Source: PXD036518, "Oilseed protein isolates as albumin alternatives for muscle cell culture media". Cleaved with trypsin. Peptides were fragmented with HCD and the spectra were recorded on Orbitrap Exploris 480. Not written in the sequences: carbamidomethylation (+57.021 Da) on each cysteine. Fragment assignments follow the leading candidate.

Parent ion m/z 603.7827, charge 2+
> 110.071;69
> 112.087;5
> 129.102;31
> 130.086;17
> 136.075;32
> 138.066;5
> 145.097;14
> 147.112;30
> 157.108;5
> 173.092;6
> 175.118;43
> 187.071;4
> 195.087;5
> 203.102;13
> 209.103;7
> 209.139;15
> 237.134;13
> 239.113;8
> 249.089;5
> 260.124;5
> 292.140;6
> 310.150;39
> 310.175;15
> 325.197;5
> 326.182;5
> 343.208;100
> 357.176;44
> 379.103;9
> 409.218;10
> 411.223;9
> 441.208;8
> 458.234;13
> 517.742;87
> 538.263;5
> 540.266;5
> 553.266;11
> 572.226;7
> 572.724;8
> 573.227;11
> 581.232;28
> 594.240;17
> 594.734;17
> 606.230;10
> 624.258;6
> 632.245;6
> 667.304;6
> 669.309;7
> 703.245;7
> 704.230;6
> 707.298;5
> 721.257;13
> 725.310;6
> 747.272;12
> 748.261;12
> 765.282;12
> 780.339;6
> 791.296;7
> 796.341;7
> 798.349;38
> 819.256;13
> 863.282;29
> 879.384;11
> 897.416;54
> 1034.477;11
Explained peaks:
  110.071 imm(H)
  129.102 y1-H2O
  130.086 y1-NH3
  136.075 imm(Y)
  145.097 a2
  147.112 y1
  173.092 b2
  209.103 AH internal
  209.139 HV-CO internal
  237.134 HV internal
  292.140 b3-H2O
  310.150 b3
  310.175 y2
  409.218 b4
  411.223 y3
  517.742 y8^2
  538.263 b5
  540.266 y4
  553.266 y9^2
  667.304 b6
  669.309 y5
  780.339 y6-H2O
  796.341 b7
  798.349 y6
  879.384 b8-H2O
  897.416 y7
  1034.477 y8
Match: TAHVEEETYK
Probability correct: 99%
Modifications: none | Molecular formula: C52H79N13O20 | Calculated monoisotopic mass: 1205.5564 Da | Share of listed intensity explained: 52% | Neutral mass: 1205.551 Da | Residues whose order the peaks leave open: none